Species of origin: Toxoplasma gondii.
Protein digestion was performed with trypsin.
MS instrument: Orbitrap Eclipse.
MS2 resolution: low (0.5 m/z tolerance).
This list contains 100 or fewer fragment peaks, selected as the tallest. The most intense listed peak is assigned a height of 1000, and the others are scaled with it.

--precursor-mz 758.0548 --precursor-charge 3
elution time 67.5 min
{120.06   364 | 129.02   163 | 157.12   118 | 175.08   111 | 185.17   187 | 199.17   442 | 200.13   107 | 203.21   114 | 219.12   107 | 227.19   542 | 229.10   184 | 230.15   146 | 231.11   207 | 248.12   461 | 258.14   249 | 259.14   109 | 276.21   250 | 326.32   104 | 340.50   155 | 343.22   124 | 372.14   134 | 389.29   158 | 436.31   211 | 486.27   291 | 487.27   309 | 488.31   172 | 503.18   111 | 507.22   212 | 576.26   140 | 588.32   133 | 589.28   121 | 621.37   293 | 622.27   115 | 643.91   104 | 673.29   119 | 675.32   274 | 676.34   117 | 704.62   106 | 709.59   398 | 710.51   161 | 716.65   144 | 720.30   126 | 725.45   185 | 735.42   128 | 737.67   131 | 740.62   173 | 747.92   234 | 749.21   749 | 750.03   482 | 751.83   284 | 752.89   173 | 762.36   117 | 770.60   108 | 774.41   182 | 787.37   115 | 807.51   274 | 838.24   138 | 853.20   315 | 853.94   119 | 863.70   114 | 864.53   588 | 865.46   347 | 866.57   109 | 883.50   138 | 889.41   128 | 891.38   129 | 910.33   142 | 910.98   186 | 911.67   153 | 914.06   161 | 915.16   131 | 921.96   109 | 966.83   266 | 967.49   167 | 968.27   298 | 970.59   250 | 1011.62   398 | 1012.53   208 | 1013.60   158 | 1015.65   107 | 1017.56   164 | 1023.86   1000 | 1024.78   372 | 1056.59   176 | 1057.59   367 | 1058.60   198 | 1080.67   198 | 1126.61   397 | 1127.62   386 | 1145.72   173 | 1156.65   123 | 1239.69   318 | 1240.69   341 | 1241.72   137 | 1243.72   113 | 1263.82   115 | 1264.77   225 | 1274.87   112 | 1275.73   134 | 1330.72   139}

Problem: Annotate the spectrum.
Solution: 157.12 = y_1-H2O, 175.08 = y_1, 199.17 = a_2, 227.19 = b_2, 343.22 = y_3, 486.27 = y_4-NH3, 503.18 = y_4, 675.32 = y_6, 676.34 = y_6 M+1, 751.83 = y_13^2+, 770.60 = b_7, 774.41 = y_7, 853.20 = y_15^2+, 889.41 = y_8, 910.33 = y_16^2+, 1017.56 = y_9, 1023.86 = y_18^2+, 1145.72 = y_10

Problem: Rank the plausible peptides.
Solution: ILLLDSDEVEKQDVTAC(+57.02)APR
Probability correct: 0.99